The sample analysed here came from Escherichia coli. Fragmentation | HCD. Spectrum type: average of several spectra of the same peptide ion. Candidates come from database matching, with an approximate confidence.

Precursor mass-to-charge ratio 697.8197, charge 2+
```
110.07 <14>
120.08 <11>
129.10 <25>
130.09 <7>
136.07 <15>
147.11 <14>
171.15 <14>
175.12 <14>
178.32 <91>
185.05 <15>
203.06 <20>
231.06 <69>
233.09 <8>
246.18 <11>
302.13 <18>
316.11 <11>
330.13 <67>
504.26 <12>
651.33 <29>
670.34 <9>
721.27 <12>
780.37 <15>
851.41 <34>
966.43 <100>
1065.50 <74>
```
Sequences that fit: {"DDVVDAEFEEVK": "99%"}
Modifications: none | Bonds covered: 9 of 11 | Protein: Chaperone protein DnaK (dnaK, P0A6Y8) | Residues: 624-635 | Protein's organism: Escherichia coli | Order not fixed by the main ion series: none
Fragment assignments:
- 966.43: y(8)
- 1065.50: y(9)
- 231.06: b(2)
- 330.13: b(3)
- 851.41: y(7)
- 651.33: y(5)
- 129.10: y(1)-H2O
- 203.06: a(2)
- 302.13: a(3)
- 780.37: y(6)
- 147.11: y(1)
- 504.26: y(4)
- 246.18: y(2)
- 120.08: immonium F
- 316.11: int(DAE)
- 130.09: y(1)-NH3